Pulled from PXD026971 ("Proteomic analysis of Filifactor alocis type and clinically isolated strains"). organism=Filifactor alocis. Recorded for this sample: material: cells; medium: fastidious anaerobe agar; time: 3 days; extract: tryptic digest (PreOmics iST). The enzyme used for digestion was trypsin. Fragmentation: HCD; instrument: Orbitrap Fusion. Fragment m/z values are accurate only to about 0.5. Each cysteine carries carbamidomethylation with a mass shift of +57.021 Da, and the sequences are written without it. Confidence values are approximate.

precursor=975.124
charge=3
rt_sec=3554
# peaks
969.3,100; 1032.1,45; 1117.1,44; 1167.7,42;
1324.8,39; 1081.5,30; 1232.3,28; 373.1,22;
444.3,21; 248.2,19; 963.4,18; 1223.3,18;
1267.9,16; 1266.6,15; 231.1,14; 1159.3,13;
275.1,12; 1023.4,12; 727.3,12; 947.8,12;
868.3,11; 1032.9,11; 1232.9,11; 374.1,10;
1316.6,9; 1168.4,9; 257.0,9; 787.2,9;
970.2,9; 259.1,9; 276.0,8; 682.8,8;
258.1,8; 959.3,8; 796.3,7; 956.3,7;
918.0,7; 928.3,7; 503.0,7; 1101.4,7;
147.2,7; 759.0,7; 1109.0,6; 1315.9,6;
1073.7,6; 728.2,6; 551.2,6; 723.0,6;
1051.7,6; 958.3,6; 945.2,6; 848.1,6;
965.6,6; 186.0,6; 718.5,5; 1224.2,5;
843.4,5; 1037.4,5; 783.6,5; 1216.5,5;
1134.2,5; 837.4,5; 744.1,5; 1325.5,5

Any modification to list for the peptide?
No reportable modification.

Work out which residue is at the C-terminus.
K, that is, lysine.

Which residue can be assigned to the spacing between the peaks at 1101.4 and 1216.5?
gap=115.1; residue=aspartate (D); residue mass=115.0

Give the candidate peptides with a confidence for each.
QFNAETAVNNVYQNNDNRDVNEVQK
Chance of being right: 0.99
Close rivals: none in contention

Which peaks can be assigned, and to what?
[(147.2, "y1"), (275.1, "y2"), (1101.4, "y9"), (551.2, "y9++"), (1216.5, "y10"), (723.0, "y12++"), (787.2, "y13++"), (868.3, "y14++"), (918.0, "y15++"), (1032.1, "y17++"), (1081.5, "y18++"), (1117.1, "y19++"), (1167.7, "y20++"), (1232.3, "y21++"), (1267.9, "y22++"), (1324.8, "y23++"), (231.1, "b4++"), (1223.3, "y21-H2O++"), (259.1, "b2-NH3"), (373.1, "b3-NH3"), (444.3, "b4-NH3"), (843.4, "b8-H2O"), (1266.6, "b22-H2O++"), (248.2, "a2"), (1023.4, "y17-NH3++ or y17-H2O++")]

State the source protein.
Amidinotransferase family protein (HMPREF0389_00349, D6GRZ3), residues 17 to 41.

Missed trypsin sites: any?
The enzyme failed to cut after R18, giving a count of 1.